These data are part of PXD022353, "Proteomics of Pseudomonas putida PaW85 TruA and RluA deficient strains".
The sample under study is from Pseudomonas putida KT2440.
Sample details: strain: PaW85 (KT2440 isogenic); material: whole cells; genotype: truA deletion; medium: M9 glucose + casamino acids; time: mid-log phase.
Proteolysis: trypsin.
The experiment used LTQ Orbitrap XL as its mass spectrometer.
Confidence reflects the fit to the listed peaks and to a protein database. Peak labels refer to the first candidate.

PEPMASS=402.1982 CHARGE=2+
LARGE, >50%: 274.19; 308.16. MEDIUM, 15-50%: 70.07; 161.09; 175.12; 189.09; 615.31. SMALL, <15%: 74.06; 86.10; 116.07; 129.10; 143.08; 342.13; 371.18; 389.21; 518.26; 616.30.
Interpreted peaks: 175.12 [y1] | 274.19 [y2] | 389.21 [y3] | 518.26 [y4] | 615.31 [y5] | 308.16 [y5++] | 189.09 [b2] | 74.06 [a1] | 161.09 [a2] | 342.13 [internal-PED] | 70.07 [imm(P)]
Proposed sequence: TSPEDVR (99%)
Mods: none; Elemental formula: C32H54N10O14; Calculated monoisotopic mass: 802.3821 Da; Mass error: -0.3 ppm; Share of listed intensity explained: 89%; Protein match: Dihydroorotase (pyrC, Q88NW7); Residues: 82-88; Taxon: Pseudomonas putida; Order taken from the database: T1-S2